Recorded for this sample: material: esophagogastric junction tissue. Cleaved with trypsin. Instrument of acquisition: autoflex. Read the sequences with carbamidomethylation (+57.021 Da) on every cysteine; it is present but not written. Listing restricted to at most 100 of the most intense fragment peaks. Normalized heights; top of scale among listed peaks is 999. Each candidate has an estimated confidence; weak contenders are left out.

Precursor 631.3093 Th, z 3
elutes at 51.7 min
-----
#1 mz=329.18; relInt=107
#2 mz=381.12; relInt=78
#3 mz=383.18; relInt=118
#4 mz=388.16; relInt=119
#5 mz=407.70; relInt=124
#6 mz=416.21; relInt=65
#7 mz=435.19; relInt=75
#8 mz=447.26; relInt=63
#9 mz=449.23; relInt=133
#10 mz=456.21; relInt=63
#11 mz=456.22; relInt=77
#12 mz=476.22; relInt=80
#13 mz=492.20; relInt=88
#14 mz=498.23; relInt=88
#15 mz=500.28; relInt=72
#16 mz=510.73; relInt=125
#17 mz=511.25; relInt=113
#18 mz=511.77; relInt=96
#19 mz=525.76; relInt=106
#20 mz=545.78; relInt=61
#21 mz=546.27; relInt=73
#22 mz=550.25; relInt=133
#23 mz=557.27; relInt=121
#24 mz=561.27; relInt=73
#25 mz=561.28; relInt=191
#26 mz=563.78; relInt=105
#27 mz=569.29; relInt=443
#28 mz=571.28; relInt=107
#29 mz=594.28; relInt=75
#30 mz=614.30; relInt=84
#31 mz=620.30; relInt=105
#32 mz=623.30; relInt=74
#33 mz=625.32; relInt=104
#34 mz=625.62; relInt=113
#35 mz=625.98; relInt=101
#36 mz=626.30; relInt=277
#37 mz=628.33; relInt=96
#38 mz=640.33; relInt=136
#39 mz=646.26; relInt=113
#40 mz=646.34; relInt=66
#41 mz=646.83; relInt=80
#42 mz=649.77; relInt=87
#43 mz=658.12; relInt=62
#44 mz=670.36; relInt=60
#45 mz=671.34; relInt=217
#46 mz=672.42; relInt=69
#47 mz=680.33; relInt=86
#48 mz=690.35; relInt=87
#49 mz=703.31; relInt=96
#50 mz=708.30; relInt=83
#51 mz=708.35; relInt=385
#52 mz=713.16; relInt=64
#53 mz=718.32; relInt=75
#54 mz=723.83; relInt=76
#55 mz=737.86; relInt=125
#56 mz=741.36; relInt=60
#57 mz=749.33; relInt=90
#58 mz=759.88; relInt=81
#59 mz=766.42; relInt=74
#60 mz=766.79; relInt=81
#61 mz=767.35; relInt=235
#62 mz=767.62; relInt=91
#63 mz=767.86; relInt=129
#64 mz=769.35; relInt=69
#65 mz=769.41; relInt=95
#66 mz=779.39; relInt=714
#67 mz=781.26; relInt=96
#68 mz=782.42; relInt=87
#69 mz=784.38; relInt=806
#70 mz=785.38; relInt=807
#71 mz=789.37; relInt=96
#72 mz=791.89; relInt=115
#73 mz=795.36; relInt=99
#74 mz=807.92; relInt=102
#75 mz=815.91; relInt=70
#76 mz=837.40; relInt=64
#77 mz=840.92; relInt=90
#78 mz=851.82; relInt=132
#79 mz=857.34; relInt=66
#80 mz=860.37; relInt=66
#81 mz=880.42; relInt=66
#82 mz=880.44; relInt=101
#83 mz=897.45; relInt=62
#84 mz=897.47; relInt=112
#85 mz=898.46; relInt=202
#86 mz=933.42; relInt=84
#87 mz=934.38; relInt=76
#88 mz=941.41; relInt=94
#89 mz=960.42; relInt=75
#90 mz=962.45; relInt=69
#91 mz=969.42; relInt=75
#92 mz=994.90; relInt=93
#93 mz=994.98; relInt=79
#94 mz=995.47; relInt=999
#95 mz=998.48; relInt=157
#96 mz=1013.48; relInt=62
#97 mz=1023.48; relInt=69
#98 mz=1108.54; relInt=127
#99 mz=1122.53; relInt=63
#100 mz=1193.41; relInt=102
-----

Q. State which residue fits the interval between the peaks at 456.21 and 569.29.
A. Observed 113.08, residue mass 113.08, matched to leucine or isoleucine (L/I).

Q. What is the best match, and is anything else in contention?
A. {"KDDPLTNLN[+0.9840]TAFDVAEK": "almost certain"}

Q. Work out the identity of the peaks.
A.
- 329.18: y3-H2O
- 435.19: int. N[+0.9840]TAF
- 449.23: b8^2
- 456.21: b4
- 498.23: y9^2
- 545.78: y10-H2O^2
- 546.27: y10-NH3^2
- 557.27: b10^2
- 561.28: y5
- 569.29: b5
- 625.32: parent-H2O^3
- 625.62: parent-NH3^3
- 690.35: y6-H2O
- 708.35: y6
- 723.83: b13^2
- 767.35: b7-NH3
- 779.39: y7
- 784.38: b7
- 785.38: b7 M+1
- 815.91: y15-H2O^2
- 880.44: y8
- 897.47: b8
- 995.47: y9
- 1108.54: y10

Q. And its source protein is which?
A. Alpha-actinin-1 (ACTN1, P12814), residues 198 to 214.

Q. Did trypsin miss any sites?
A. Number missed: 1, directly after K1.

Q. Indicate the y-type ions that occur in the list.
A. y5, y6, y7, y8, y9 and y10.